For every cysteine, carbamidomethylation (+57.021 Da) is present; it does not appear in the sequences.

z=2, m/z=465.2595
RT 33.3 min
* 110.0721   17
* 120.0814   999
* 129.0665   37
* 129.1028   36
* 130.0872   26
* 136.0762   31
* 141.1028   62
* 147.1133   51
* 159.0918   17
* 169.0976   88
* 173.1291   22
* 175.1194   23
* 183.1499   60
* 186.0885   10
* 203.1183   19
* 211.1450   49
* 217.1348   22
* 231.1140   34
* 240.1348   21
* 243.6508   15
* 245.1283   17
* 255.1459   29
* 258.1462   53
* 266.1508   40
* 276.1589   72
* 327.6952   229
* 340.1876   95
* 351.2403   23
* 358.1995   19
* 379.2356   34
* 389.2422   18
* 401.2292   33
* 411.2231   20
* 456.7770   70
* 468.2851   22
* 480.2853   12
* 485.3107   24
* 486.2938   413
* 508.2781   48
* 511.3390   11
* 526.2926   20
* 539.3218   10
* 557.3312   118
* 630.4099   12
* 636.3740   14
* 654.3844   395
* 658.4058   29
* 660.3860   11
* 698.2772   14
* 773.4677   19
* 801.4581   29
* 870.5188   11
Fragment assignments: y1 +K 147.1133 | y2 +E 276.1589 | y3 +I 389.2422 | y4 +P 486.2938 | y4^2+ 243.6508 | y5 +A 557.3312 | y6 +P 654.3844 | y6^2+ 327.6952 | y7 +F 801.4581 | y7^2+ 401.2292 | b2 +GA 129.0665 | y1-H2O 129.1028 | y1-NH3 130.0872 | y2-H2O 258.1462 | y4-H2O 468.2851 | y5-H2O 539.3218 | y6-H2O 636.3740 | internal PA-CO 141.1028 | internal PA 169.0976 | internal PI-CO 183.1499 | internal PI 211.1450 | internal FP-CO 217.1348 | internal FP 245.1283 | internal PAP 266.1508 | internal PIE 340.1876 | internal PAPI 379.2356 | internal APIE 411.2231 | internal PAPIE 508.2781 | imm. F 120.0814
ID: GAFPAPIEK (very high, 99%)
Mods: none; Calculated monoisotopic mass: 928.5018 Da; Precursor error: +2.8 ppm; Intensity explained: 86%; Cleavages seen: 7 of 8; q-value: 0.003; Peptide ends: one end was not made by the enzyme; Order not fixed by the main ion series: G1-A2

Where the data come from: The sample was sourced from Homo sapiens. Proteolytic enzyme: trypsin. Instrument: Q Exactive; fragmentation: HCD.